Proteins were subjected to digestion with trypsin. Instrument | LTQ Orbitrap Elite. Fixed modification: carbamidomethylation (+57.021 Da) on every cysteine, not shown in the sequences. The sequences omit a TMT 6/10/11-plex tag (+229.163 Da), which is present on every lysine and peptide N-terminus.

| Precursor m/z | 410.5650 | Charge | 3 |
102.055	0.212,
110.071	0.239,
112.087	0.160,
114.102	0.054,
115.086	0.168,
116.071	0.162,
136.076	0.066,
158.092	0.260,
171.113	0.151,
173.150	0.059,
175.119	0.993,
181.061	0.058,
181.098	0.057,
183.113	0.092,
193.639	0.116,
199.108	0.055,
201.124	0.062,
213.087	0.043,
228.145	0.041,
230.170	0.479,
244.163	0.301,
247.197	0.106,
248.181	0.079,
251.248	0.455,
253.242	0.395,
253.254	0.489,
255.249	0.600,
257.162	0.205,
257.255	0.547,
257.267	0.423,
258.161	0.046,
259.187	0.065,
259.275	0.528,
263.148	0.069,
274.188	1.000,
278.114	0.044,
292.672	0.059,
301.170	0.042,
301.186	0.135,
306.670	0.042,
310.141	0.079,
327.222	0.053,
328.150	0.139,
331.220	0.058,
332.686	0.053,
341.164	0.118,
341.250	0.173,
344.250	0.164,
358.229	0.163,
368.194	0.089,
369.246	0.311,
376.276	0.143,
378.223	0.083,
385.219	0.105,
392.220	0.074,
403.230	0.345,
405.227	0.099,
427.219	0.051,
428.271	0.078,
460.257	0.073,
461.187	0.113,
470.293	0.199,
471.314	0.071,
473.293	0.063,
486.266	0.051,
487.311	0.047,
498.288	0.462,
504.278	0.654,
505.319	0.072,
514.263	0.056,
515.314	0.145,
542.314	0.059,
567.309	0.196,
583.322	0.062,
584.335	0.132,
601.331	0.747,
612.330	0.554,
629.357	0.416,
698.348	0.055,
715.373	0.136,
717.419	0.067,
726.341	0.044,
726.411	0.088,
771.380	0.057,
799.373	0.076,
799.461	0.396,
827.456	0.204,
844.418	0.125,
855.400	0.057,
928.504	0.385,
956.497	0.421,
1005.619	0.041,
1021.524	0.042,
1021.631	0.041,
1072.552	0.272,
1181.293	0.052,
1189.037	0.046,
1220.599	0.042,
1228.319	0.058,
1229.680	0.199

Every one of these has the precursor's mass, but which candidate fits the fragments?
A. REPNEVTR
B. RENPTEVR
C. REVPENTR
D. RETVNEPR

The peptide is RENPTEVR (B).

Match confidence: 0.99
Labelled peaks:
immonium E: 102.055
immonium R-NH3: 112.087
y1-NH3: 158.092
y1: 175.119
b1 2+: 193.639
tag ion: 230.170
y2-NH3: 257.162
b2 2+: 258.161
y2: 274.188
y5 2+: 301.170
b3-NH3 2+: 306.670
int(PTE-H2O): 310.141
int(PTE): 328.150
y3-H2O: 385.219
y3: 403.230
b5-H2O 2+: 405.227
int(PTEV): 427.219
y4-H2O: 486.266
b2-NH3: 498.288
y4: 504.278
b2: 515.314
y5-H2O: 583.322
y5: 601.331
b3-NH3: 612.330
b3: 629.357
y6-NH3: 698.348
y6: 715.373
b4: 726.411
a5: 799.461
b5: 827.456
y7: 844.418
a6: 928.504
b6: 956.497
precursor: 1229.680